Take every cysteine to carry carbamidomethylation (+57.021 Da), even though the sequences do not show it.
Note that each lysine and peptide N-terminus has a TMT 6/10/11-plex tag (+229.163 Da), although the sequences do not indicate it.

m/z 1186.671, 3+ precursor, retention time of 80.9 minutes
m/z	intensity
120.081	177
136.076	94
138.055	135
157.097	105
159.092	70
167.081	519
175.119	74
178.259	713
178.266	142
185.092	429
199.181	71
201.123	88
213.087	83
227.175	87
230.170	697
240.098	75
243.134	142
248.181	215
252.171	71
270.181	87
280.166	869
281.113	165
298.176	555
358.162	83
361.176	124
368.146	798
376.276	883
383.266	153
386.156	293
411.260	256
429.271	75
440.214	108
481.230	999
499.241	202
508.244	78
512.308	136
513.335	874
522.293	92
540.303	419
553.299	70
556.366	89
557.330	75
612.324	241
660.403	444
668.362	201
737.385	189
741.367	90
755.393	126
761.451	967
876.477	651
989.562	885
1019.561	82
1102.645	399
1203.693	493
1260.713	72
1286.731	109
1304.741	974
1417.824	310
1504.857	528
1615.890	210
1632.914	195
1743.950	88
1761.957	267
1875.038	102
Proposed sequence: ADVYLVELLYHVEELDPSVLANFPLLK, 60% or GHSKAHGHLPPGPRPLPFLGNLLQMDRR as its M+1 isotope, 10%
Another sequence also explains some of the peaks.
Observed mass: 3556.991 Da
Fragment ions, assuming the first: 120.081 = immonium F; 136.076 = immonium Y; 230.170 = whole tag; 376.276 = y1; 1019.561 = b7

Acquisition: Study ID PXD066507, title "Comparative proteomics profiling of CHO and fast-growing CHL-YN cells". The biological material was derived from Cricetulus griseus. Experimental condition: tmt channels: CHO-K1-IgG cells, CHL-YN-IgG cells, lung tissue (triplicates); fraction: 12. Digestion: trypsin. Mass spectrometer Orbitrap Fusion Lumos, fragmentation HCD.